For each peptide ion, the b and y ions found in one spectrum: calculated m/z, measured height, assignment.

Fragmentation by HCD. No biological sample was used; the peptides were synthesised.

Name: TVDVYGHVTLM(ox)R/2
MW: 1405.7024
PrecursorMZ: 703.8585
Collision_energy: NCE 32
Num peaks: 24
175.119 9 y1
201.123 36 b2
316.150 100 b3
322.154 4 y2
386.710 12 y6++
415.219 31 b4
415.221 31 y7++
435.238 4 y3
496.753 22 y8++
536.286 20 y4
546.287 18 y9++
578.282 2 b5
603.800 39 y10++
635.354 18 y5
653.335 7 y11++
772.413 16 y6
829.435 40 y7
871.431 5 b8
972.479 2 b9
992.498 37 y8
1085.563 1 b10
1091.567 6 y9
1206.594 19 y10
1232.598 1 b11

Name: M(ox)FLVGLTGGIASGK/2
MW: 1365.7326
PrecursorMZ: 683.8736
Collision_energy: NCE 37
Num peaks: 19
147.113 4 y1
204.134 10 y2
291.166 25 y3
295.111 83 b2
362.203 37 y4
408.195 100 b3
475.287 7 y5
480.280 1 y11++
507.264 2 b4
532.309 9 y6
564.285 1 b5
589.330 21 y7
677.369 1 b6
690.378 23 y8
803.462 6 y9
860.484 40 y10
959.552 22 y11
1072.636 7 y12
1219.704 1 y13

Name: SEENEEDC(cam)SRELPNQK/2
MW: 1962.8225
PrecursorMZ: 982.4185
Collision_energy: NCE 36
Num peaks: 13
147.113 9 y1
217.082 47 b2
275.171 12 y2
346.124 11 b3
389.214 20 y3
486.267 100 y4
589.210 9 b5
599.351 7 y5
1131.557 22 y9
1246.584 11 y10
1365.486 26 b11
1375.627 21 y11
1478.570 10 b12